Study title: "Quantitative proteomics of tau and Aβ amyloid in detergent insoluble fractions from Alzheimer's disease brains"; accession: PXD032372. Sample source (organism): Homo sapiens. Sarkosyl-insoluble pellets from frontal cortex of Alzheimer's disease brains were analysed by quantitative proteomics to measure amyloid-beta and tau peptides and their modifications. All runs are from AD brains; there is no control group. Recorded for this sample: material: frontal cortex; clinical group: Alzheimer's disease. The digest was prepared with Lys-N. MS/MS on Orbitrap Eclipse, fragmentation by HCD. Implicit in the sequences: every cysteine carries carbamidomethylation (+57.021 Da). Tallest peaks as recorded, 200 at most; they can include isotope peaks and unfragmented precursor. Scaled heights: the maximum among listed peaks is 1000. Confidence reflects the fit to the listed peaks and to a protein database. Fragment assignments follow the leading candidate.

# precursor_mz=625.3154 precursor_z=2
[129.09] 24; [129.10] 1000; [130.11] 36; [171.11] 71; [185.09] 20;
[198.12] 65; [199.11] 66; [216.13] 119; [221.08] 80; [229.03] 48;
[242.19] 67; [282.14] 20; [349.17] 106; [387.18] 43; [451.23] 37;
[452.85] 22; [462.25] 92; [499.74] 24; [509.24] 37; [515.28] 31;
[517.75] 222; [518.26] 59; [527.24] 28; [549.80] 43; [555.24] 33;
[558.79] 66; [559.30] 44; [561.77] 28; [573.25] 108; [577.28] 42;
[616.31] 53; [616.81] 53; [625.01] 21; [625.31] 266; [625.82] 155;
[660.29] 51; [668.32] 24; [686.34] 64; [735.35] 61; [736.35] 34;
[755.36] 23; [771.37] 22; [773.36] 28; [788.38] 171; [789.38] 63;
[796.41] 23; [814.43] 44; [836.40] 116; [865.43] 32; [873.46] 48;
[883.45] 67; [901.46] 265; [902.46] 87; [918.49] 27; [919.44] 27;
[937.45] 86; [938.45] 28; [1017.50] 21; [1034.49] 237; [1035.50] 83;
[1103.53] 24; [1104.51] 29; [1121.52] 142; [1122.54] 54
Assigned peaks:
221.08,y(2) +SD
349.17,y(3) +K
462.25,y(4) +L
577.28,y(5) +D
735.35,y(7) +SA
836.40,y(8) +T
937.45,y(9) +T
1034.49,y(10) +P
517.75,y(10)²⁺
1121.52,y(11) +S
216.13,b(2) +KS
515.28,b(5) +PTT
788.38,b(8) +SAD
901.46,b(9) +L
451.23,b(9)²⁺
558.79,b(11)²⁺ +KS
919.44,y(9)-H2O
509.24,y(10)-NH3²⁺
1103.53,y(11)-H2O
1104.51,y(11)-NH3
198.12,b(2)-H2O
199.11,b(2)-NH3
883.45,b(9)-H2O
549.80,b(11)-H2O²⁺
873.46,a(9)
616.31,precursor-H2O²⁺
616.81,precursor-NH3²⁺
625.31,precursor²⁺
185.09,internal SP
242.19,internal LK
387.18,internal SPTT
573.25,internal PTTSAD
518.26,y(10)²⁺ 13C
625.82,precursor²⁺ 13C
736.35,y(7) 13C
789.38,b(8) 13C
902.46,b(9) 13C
938.45,y(9) 13C
1035.50,y(10) 13C
First choice: KSPTTSADLKSD (0.99)
Mods: none
Matched intensity: 65%
Bond coverage: 10 of 11
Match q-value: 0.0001
From protein: Breast carcinoma-amplified sequence 1 (BCAS1, O75363)
Species: Homo sapiens